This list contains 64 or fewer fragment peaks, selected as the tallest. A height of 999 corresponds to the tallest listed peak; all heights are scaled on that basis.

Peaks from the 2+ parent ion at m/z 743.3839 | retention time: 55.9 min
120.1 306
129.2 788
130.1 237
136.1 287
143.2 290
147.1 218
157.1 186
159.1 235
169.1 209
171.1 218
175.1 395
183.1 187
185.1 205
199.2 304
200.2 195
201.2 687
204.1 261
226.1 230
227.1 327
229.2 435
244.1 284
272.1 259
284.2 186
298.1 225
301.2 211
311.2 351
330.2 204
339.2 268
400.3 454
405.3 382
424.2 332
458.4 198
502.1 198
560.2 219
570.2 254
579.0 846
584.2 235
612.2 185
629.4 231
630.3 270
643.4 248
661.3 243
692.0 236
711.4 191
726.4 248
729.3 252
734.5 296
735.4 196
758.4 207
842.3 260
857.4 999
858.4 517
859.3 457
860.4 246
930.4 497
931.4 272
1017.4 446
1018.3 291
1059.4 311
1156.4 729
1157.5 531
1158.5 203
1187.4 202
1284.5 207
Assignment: DITPEATQQVLDR
Estimated probability: 0.99
Mods: none
Molecular formula: C62H104N18O24
Explained intensity: 33%
Bonds covered: 9 of 12
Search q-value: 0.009
Protein: MoaB/Mog domain-containing protein (A0A913XT15)
Position in protein: 85-97
Taxon: Exaiptasia diaphana
Annotated peaks: 175.1 -> y1, 502.1 -> y4, 630.3 -> y5, 758.4 -> y6, 859.3 -> y7, 930.4 -> y8, 1059.4 -> y9, 1156.4 -> y10, 579.0 -> y10^2, 629.4 -> y11^2, 229.2 -> b2, 330.2 -> b3, 157.1 -> y1-18, 612.2 -> y5-18, 842.3 -> y7-17, 734.5 -> parent-18^2, 860.4 -> y7 M+1, 931.4 -> y8 M+1, 1157.5 -> y10 M+1

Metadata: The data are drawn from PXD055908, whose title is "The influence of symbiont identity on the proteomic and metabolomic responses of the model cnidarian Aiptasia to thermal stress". Biological source: Exaiptasia diaphana. The sample: material: host tissue fraction (symbionts removed). The proteins had been digested by trypsin. The peptide ions were fragmented by HCD; the mass spectrometer was Orbitrap Fusion Lumos. Low-resolution MS/MS; allow 0.5 m/z on fragment masses.